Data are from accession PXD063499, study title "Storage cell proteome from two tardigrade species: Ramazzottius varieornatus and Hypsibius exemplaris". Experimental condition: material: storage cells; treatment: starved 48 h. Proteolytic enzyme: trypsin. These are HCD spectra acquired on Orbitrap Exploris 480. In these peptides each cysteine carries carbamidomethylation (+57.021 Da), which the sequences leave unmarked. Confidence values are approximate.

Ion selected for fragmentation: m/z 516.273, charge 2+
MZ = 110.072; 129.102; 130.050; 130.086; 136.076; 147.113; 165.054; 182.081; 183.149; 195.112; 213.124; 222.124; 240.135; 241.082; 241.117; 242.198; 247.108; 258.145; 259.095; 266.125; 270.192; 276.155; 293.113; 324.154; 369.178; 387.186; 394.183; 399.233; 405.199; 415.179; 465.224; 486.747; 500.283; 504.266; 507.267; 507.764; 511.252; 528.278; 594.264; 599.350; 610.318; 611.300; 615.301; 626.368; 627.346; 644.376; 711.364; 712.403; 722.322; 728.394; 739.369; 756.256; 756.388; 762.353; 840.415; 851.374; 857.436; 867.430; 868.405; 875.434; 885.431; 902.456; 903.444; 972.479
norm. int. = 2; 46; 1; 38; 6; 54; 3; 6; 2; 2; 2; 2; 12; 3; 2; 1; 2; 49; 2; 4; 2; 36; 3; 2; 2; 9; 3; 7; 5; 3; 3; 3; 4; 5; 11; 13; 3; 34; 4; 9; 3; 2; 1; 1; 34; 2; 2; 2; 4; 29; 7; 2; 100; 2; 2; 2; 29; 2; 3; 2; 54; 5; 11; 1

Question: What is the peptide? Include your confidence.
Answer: RLEEVEEK [99%]

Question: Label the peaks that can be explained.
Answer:
129.102 y1-H2O
130.086 y1-NH3
147.113 y1
242.198 a2
258.145 y2-H2O
270.192 b2
276.155 y2
387.186 y3-H2O
399.233 b3
405.199 y3
500.283 a4
504.266 y4
507.267 precursor-H2O++
507.764 precursor-NH3++
511.252 b4-NH3
528.278 b4
599.350 a5
610.318 b5-NH3
615.301 y5-H2O
627.346 b5
728.394 a6
739.369 b6-NH3
756.388 b6
762.353 y6
857.436 a7
868.405 b7-NH3
875.434 y7
885.431 b7

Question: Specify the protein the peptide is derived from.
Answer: serine--tRNA ligase (RvY_18609-1, A0A1D1WBH1, Ramazzottius varieornatus), residues 123 to 130.

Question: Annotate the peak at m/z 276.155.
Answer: That peak, m/z 276.155, is y2: the last 2 residues (EK), charge 1+.